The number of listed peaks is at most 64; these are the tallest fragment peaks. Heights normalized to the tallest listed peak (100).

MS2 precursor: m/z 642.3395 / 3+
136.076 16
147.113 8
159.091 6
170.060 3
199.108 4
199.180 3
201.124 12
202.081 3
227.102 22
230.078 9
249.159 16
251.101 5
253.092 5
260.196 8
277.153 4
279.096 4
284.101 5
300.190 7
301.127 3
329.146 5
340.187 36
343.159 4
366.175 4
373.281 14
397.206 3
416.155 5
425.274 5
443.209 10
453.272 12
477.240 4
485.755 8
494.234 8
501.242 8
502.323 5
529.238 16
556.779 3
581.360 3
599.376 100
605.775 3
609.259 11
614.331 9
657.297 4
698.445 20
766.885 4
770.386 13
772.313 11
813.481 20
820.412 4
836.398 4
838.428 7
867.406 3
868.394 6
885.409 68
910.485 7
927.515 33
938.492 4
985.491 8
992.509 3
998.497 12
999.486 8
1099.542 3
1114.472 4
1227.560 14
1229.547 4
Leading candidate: LYDHIQDINDVPELLK - 0.99
Mods: none
Explained intensity: 79%
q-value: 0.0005
Measured neutral mass: 1923.997 Da
Matched peaks:
  147.113 y1
  260.196 y2
  373.281 y3
  502.323 y4
  599.376 y5
  300.190 y5²⁺
  698.445 y6
  813.481 y7
  927.515 y8
  277.153 b2
  529.238 b4
  770.386 b6
  885.409 b7
  443.209 b7²⁺
  998.497 b8
  556.779 b9²⁺
  1227.560 b10
  581.360 y5-H2O
  910.485 y8-NH3
  867.406 b7-H2O
  868.394 b7-NH3
  605.775 b10-NH3²⁺
  249.159 a2
  501.242 a4
  199.108 int(PE-CO)
  202.081 int(ND-CO)
  227.102 int(PE)
  230.078 int(ND)
  251.101 int(YD-CO)
  253.092 int(DH)
  279.096 int(YD)
  329.146 int(NDV)
  340.187 int(PEL)
  343.159 int(DIN)
  366.175 int(DHI)
  416.155 int(YDH)
  453.272 int(PELL)
  494.234 int(DHIQ)
  136.076 immonium Y

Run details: Environmental isolates cultivated from high-altitude Andean lakes were identified by tandem mass spectrometry proteotyping and compared with 16S rRNA gene sequencing. This dataset holds the shotgun proteome of isolate SS13, a potential new genus related to Chromatiaceae/Alteromonadaceae, searched against a Rheinheimera pan-proteome and its own genome-derived database. Experimental condition: organism: unclassified Chromatiaceae bacterium; strain: isolate SS13; material: cells. Peptides were generated by digestion with trypsin. Instrument used: Q Exactive HF.